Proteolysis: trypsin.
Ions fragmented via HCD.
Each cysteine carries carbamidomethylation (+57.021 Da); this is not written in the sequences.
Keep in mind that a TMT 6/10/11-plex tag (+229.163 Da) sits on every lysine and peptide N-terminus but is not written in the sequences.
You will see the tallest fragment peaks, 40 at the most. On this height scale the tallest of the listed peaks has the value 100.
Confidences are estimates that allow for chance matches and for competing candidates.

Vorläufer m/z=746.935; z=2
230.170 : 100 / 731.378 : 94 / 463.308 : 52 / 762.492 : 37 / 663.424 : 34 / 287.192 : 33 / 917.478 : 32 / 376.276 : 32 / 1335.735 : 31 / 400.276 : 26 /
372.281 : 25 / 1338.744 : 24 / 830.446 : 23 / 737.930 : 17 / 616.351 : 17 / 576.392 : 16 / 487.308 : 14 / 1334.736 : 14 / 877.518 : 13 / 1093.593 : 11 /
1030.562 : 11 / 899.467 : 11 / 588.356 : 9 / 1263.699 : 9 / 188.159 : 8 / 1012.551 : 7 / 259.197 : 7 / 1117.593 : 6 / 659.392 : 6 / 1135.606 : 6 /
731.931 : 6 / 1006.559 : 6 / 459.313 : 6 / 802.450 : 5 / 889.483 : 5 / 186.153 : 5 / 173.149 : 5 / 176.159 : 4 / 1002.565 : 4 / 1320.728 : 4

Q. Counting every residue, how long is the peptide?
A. Peptide length = 10 residues.

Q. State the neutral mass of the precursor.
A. The value is 1491.855 Da, the product of (m/z − 1.00728) and 2.

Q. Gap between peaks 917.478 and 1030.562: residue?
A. With a residue mass of 113.084, leucine or isoleucine (L/I) matches the gap of 113.084.

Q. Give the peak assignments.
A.
  376.276 y(1)
  463.308 y(2)
  576.392 y(3)
  663.424 y(4)
  762.492 y(5)
  877.518 y(6)
  1006.559 y(7)
  1093.593 y(8)
  287.192 b(1)
  400.276 b(2)
  487.308 b(3)
  616.351 b(4)
  731.378 b(5)
  830.446 b(6)
  917.478 b(7)
  1030.562 b(8)
  1117.593 b(9)
  899.467 b(7)-H2O
  1012.551 b(8)-H2O
  259.197 a(1)
  372.281 a(2)
  459.313 a(3)
  588.356 a(4)
  802.450 a(6)
  889.483 a(7)
  1002.565 a(8)
  737.930 precursor-H2O²⁺
  230.170 whole tag

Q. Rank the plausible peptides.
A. GLSEDVSISK (prob. 0.99)

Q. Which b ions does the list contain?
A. b1, b2, b3, b4, b5, b6, b7, b8 and b9.

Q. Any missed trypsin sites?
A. Zero.

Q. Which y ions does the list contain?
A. y1, y2, y3, y4, y5, y6, y7 and y8.